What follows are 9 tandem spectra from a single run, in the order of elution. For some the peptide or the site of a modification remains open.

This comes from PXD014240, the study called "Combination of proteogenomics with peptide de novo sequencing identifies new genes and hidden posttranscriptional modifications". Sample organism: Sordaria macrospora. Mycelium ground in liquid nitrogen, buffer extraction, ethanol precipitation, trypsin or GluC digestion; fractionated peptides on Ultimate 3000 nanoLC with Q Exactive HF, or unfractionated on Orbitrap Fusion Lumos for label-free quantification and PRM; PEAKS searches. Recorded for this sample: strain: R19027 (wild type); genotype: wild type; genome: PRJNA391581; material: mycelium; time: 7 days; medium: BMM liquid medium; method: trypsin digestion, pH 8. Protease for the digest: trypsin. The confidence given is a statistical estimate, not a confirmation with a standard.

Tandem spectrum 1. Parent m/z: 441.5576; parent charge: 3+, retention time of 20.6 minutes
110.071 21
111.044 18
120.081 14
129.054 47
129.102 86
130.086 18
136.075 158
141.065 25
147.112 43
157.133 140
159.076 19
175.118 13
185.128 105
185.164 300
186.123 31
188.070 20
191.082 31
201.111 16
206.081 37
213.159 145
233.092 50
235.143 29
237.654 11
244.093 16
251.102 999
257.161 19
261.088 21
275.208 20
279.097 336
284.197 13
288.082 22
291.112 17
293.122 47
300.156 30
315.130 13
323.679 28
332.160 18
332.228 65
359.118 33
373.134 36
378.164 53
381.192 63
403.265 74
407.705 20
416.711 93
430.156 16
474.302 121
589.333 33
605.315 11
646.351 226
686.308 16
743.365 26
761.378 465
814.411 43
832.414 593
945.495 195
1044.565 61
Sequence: DYVLAN[Deamidated]GDAAGKK
How sure: 0.99
Modifications: deamidation on N6 | Formula: C57H91N15O21 | Observed mass: 1321.651 Da
Assignments:
- 129.102: y1-H2O
- 130.086: y1-NH3
- 136.075: immonium Y
- 147.112: y1
- 157.133: internal LA-CO
- 185.128: internal LA
- 185.164: internal VL-CO
- 186.123: internal GK
- 213.159: internal VL
- 237.654: y5²⁺
- 244.093: internal AN[Deamidated]G
- 251.102: a2
- 257.161: internal AGK
- 261.088: b2-H2O
- 275.208: y2
- 279.097: b2
- 284.197: internal VLA
- 288.082: internal N[Deamidated]GD
- 300.156: internal LAN[Deamidated]
- 315.130: internal GDAA
- 323.679: y7²⁺
- 332.228: y3
- 359.118: internal AN[Deamidated]GD
- 378.164: b3
- 381.192: y8²⁺
- 403.265: y4
- 407.705: y9-H2O²⁺
- 416.711: y9²⁺
- 474.302: y5
- 589.333: y6
- 646.351: y7
- 743.365: y8-H2O
- 761.378: y8
- 814.411: y9-H2O
- 832.414: y9
- 945.495: y10
- 1044.565: y11

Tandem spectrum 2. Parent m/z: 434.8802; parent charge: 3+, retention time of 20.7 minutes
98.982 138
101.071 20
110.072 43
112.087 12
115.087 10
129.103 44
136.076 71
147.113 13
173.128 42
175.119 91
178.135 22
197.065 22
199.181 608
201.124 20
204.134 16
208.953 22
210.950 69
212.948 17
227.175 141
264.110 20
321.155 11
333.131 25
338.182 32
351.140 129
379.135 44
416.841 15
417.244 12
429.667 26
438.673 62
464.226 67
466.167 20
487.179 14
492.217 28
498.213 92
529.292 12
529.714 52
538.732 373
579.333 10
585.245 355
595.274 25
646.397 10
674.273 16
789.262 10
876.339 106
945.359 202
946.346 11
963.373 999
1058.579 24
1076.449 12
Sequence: LLLSD[Dehydrated]GHSC[Carbamidomethyl]YR
How sure: 0.85
Modifications: dehydration on D5 and carbamidomethylation on C9 | Formula: C56H87N17O17S | Observed mass: 1301.619 Da
Assignments:
- 110.072: immonium H
- 112.087: immonium R-NH3
- 136.076: immonium Y
- 173.128: internal LS-CO
- 175.119: y1
- 199.181: a2
- 201.124: internal LS
- 227.175: b2
- 321.155: y2-NH3
- 338.182: y2
- 379.135: internal SD[Dehydrated]GH
- 429.667: y7-H2O²⁺
- 438.673: y7²⁺
- 498.213: y3
- 538.732: y9²⁺
- 585.245: y4
- 595.274: y10²⁺
- 876.339: y7
- 945.359: y8-H2O
- 946.346: y8-NH3
- 963.373: y8
- 1076.449: y9

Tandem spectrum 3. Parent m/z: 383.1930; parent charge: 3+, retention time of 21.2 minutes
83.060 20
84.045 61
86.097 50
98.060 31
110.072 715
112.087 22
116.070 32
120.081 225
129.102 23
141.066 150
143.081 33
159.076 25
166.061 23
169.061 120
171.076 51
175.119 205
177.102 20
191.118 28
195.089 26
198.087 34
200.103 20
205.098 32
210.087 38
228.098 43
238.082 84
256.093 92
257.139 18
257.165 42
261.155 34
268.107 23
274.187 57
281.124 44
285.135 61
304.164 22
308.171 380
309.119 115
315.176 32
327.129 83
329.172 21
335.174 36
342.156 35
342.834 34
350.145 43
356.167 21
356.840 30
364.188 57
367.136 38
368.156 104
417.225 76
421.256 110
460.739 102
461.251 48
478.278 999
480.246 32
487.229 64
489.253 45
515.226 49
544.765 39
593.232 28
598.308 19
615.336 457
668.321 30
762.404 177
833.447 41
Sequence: S[Dehydrated]TGSAFHGFVR
How sure: 0.45
Other possibilities: ST[Dehydrated]GSAFHGFVR [0.40]
Observed mass: 1146.557 Da
Assignments for the leading candidate:
- 110.072: immonium H
- 112.087: immonium R-NH3
- 120.081: immonium F
- 141.066: internal TG-H2O
- 143.081: a2
- 159.076: internal TG
- 171.076: b2
- 175.119: y1
- 177.102: internal GF-CO
- 195.089: internal HG
- 200.103: a3
- 205.098: internal GF
- 210.087: b3-H2O
- 228.098: b3
- 257.139: internal FH-CO
- 274.187: y2
- 285.135: internal FH
- 304.164: internal GFV
- 308.171: y5²⁺
- 342.156: internal FHG
- 368.156: b5-H2O
- 417.225: y7²⁺
- 421.256: y3
- 460.739: y8²⁺
- 461.251: y4-NH3
- 478.278: y4
- 480.246: y9-H2O²⁺
- 487.229: b10²⁺
- 489.253: y9²⁺
- 515.226: b6-H2O
- 598.308: y5-NH3
- 615.336: y5
- 762.404: y6
- 833.447: y7

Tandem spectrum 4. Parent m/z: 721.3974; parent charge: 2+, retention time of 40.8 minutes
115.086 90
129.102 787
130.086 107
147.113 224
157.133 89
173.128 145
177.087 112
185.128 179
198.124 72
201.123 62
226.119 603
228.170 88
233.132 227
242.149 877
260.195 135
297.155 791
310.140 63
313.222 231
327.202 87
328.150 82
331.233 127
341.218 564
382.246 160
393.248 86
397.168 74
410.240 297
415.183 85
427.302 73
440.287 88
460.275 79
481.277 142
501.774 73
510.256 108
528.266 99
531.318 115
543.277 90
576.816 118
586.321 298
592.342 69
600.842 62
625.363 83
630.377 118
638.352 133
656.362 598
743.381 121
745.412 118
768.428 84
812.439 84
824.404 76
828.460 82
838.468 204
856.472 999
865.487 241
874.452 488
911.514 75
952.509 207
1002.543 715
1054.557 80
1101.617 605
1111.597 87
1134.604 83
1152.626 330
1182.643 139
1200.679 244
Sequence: TVKPTESIPQAIAS
How sure: 0.80
Observed mass: 1440.780 Da
Assignments:
- 173.128: a2
- 177.087: y2
- 201.123: b2
- 297.155: internal PQA
- 310.140: internal PTE-H2O
- 327.202: internal KPT
- 328.150: internal PTE
- 410.240: internal IPQA
- 415.183: internal PTES
- 481.277: internal PQAIA
- 528.266: internal PTESI
- 576.816: b11²⁺
- 586.321: y6
- 638.352: b6-H2O
- 656.362: b6
- 768.428: y8-H2O
- 838.468: b8-H2O
- 856.472: b8
- 1152.626: b11

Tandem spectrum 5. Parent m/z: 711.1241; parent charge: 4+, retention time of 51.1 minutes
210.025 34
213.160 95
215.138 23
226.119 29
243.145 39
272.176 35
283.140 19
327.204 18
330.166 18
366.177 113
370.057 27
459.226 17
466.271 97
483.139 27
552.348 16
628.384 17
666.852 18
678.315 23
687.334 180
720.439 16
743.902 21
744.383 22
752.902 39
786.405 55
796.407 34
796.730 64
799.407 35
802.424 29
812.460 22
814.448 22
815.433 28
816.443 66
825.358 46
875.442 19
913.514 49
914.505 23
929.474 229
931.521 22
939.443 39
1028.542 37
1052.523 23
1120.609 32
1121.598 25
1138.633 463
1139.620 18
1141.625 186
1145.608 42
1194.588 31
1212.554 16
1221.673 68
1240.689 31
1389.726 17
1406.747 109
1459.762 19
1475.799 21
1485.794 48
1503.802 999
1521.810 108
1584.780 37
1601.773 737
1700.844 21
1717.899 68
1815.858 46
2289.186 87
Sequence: LVNKPPYTLDVPGQT[Phospho]PVQGETPVRR
How sure: 0.95
Modifications: phosphorylation on T15 | Formula: C123H202N35O40P | Observed mass: 2840.467 Da
Assignments:
- 213.160: b2
- 215.138: internal TL
- 243.145: internal NK
- 283.140: internal PGQ
- 327.204: b3
- 330.166: internal TLD
- 459.226: internal PPYT
- 552.348: b5
- 628.384: y5
- 687.334: internal PPYTLD
- 752.902: b14-H2O²⁺
- 796.407: y21³⁺
- 812.460: b7
- 814.448: y7
- 913.514: b8
- 1120.609: y10-H2O
- 1121.598: y10-NH3
- 1138.633: y10
- 1141.625: b10
- 1221.673: y11-H3PO4
- 1240.689: b11
- 1406.747: y13-H3PO4
- 1503.802: y14-H3PO4
- 1601.773: y14
- 1700.844: y15
- 1717.899: y16-H3PO4
- 1815.858: y16
- 2289.186: y21-H3PO4

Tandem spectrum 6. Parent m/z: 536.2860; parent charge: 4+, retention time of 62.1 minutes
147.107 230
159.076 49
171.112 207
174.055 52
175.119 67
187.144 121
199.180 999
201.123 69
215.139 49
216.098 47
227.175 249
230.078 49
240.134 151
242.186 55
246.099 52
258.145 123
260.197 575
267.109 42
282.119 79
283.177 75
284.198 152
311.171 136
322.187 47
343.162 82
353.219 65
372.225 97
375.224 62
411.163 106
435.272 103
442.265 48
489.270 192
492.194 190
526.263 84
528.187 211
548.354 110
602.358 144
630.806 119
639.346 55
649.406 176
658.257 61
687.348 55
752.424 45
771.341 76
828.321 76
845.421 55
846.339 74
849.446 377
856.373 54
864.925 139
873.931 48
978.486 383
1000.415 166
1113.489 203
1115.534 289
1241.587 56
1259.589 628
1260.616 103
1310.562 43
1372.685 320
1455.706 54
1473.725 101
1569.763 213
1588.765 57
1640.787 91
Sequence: LIGLSANTLGSHEGW[Trp->Kynurenin]INDIK
How sure: 0.85
Modifications: oxidation to kynurenine on W15 | Formula: C94H152N26O31 | Observed mass: 2141.115 Da
Assignments:
- 159.076: internal SA
- 171.112: internal IG
- 187.144: internal TL-CO
- 199.180: a2
- 201.123: internal LS
- 215.139: internal TL
- 216.098: internal NT
- 227.175: b2
- 230.078: internal ND
- 240.134: internal GLS-H2O
- 242.186: y2-H2O
- 258.145: internal GLS
- 260.197: y2
- 267.109: internal HE
- 282.119: internal GSH
- 284.198: b3
- 343.162: internal IND
- 375.224: y3
- 411.163: internal GSHE
- 489.270: y4
- 602.358: y5
- 752.424: b8-H2O
- 849.446: y7
- 864.925: y16-NH3²⁺
- 978.486: y8
- 1115.534: y9
- 1241.587: y11-H2O
- 1259.589: y11
- 1372.685: y12
- 1455.706: y13-H2O
- 1473.725: y13
- 1569.763: y14-H2O
- 1640.787: y15-H2O

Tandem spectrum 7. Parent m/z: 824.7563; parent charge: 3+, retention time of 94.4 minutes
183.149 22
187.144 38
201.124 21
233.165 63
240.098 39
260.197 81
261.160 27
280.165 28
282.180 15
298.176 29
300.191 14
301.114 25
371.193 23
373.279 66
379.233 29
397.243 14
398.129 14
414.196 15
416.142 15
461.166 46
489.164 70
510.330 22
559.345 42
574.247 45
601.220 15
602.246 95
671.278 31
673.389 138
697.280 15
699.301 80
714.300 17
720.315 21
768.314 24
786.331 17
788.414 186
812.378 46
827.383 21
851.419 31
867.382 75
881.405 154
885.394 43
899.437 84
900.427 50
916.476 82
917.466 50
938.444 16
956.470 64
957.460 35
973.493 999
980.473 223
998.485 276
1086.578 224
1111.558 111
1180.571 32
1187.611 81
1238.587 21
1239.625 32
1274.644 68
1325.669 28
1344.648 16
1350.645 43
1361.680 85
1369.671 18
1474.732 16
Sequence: IFD[Dehydrated]DEPLSVLSSTIGQDNGEILK
How sure: 0.40
Other possibilities: IFDD[Dehydrated]EPLSVLSSTIGQDNGEILK [0.40]; IFDDE[Dehydrated]PLSVLSSTIGQDNGEILK [0.05]
Observed mass: 2471.247 Da
Assignments for the leading candidate:
- 187.144: y3²⁺
- 201.124: internal LS
- 233.165: a2
- 260.197: y2
- 261.160: b2
- 280.165: internal PLS-H2O
- 282.180: internal LSV-H2O
- 298.176: internal PLS
- 300.191: internal LSV
- 301.114: internal GQD
- 373.279: y3
- 397.243: internal PLSV
- 414.196: internal IGQD
- 416.142: internal DNGE
- 489.164: internal FD[Dehydrated]DE
- 510.330: internal PLSVL
- 559.345: y5
- 574.247: a5
- 602.246: b5
- 673.389: y6
- 699.301: b6
- 788.414: y7
- 812.378: b7
- 881.405: b8-H2O
- 899.437: y8-NH3
- 916.476: y8
- 956.470: y9-NH3
- 973.493: y9
- 980.473: b9-H2O
- 998.485: b9
- 1086.578: y10
- 1111.558: b10
- 1180.571: b11-H2O
- 1187.611: y11
- 1274.644: y12
- 1344.648: y13-NH3
- 1361.680: y13

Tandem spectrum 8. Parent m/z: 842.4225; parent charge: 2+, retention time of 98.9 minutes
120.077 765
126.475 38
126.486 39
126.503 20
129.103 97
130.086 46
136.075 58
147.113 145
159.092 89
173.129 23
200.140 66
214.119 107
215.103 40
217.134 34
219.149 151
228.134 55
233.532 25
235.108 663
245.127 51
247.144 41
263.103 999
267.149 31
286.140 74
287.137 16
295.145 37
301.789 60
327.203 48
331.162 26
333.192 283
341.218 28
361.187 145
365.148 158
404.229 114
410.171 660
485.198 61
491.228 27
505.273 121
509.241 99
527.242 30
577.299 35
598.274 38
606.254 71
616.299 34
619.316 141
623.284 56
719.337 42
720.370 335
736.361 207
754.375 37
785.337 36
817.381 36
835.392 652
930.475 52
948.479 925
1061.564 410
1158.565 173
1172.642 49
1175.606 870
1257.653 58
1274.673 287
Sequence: DFFVNLLDTNTAWK
How sure: 0.99
Modifications: none | Formula: C79H114N18O23 | Observed mass: 1682.830 Da
Assignments:
- 129.103: y1-H2O
- 130.086: y1-NH3
- 147.113: y1
- 159.092: immonium W
- 200.140: internal NL-CO
- 214.119: internal VN
- 219.149: internal FV-CO
- 228.134: internal NL
- 235.108: a2
- 247.144: internal FV
- 263.103: b2
- 267.149: internal FF-CO
- 287.137: internal NTA
- 295.145: internal FF
- 327.203: internal VNL
- 333.192: y2
- 341.218: internal NLL
- 361.187: internal FVN
- 404.229: y3
- 410.171: b3
- 491.228: b4-H2O
- 505.273: y4
- 509.241: b4
- 606.254: b5-NH3
- 619.316: y5
- 623.284: b5
- 719.337: b6-NH3
- 720.370: y6
- 736.361: b6
- 817.381: y7-H2O
- 835.392: y7
- 930.475: y8-H2O
- 948.479: y8
- 1061.564: y9
- 1175.606: y10
- 1257.653: y11-NH3
- 1274.673: y11

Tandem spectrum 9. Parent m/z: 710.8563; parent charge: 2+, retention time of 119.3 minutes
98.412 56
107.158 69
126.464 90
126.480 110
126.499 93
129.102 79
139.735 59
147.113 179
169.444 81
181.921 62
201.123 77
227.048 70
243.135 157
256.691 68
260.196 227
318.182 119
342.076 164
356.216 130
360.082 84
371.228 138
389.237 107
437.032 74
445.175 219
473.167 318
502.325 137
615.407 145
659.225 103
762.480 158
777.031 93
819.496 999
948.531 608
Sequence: C[Pyro-carbamidomethyl]TDLEGFLLELK
How sure: 0.75
Observed mass: 1419.698 Da
Assignments:
- 129.102: y1-H2O
- 147.113: y1
- 227.048: b2-H2O
- 243.135: internal LE
- 260.196: y2
- 318.182: internal GFL
- 342.076: b3-H2O
- 356.216: internal LLE
- 360.082: b3
- 371.228: y3-H2O
- 389.237: y3
- 445.175: a4
- 473.167: b4
- 502.325: y4
- 615.407: y5
- 659.225: b6
- 762.480: y6
- 819.496: y7
- 948.531: y8